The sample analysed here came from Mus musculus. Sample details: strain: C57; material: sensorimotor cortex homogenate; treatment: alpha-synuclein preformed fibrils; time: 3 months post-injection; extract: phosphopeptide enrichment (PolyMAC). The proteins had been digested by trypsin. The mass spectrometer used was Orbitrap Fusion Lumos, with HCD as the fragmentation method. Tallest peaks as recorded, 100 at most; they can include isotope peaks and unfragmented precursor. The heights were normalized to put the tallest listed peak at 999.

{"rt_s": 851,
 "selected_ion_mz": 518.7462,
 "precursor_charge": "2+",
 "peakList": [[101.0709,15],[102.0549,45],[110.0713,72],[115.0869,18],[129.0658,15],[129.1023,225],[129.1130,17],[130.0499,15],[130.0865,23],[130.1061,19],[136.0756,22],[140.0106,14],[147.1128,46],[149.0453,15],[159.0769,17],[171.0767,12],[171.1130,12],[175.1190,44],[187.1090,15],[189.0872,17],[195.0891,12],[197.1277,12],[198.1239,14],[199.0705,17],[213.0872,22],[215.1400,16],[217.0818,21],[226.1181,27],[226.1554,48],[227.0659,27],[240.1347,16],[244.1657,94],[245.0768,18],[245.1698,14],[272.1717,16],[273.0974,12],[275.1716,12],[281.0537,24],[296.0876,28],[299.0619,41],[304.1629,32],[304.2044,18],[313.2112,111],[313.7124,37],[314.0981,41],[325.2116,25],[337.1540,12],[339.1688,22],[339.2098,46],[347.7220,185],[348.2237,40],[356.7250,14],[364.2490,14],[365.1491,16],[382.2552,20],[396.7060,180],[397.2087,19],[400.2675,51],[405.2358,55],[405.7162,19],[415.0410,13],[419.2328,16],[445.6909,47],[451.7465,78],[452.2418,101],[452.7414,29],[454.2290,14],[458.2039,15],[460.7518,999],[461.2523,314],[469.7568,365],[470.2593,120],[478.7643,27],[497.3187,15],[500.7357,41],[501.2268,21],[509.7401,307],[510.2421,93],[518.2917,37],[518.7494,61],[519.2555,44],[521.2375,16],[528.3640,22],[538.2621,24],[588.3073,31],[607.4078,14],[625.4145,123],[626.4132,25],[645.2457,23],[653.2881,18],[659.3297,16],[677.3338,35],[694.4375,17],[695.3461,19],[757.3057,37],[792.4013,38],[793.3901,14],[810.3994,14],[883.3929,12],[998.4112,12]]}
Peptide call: EDS[Phospho]PKRPK, 0.99
Molecular formula: C40H70N13O17P
Theoretical neutral mass: 1035.4750 Da
Error: +2.7 ppm
Explained intensity: 46%
Bonds covered: 7 of 7
Protein: Hepatoma-derived growth factor (Hdgf, P51859)
Observed mass: 1035.478 Da
Stretches of unproven order: none
Peak identities: precursor-98^2+ at 469.7568; precursor-18^2+ at 509.7401; y1-18 at 129.1023; y6-98^2+ at 347.7220; y6^2+ at 396.7060; y5 at 625.4145; precursor-98^2+ isotope at 470.2593; y5^2+ at 313.2112; y2 at 244.1657; precursor-18^2+ isotope at 510.2421; y7-98^2+ at 405.2358; y3 at 400.2675; y2-18 at 226.1554; b7^2+ at 445.6909; y1 at 147.1128; a1 at 102.0549; b3-98 at 314.0981; y6-98^2+ isotope at 348.2237; y6 at 792.4013; y5^2+ isotope at 313.7124; b2-18 at 227.0659; y5 isotope at 626.4132; y1-17 at 130.0865; y4 at 528.3640; a2 at 217.0818; y3-18 at 382.2552; b6-98 at 695.3461; y6^2+ isotope at 397.2087; b2 at 245.0768; y6-98 at 694.4375; imm R at 129.1130; y2 isotope at 245.1698; y7^2+ at 454.2290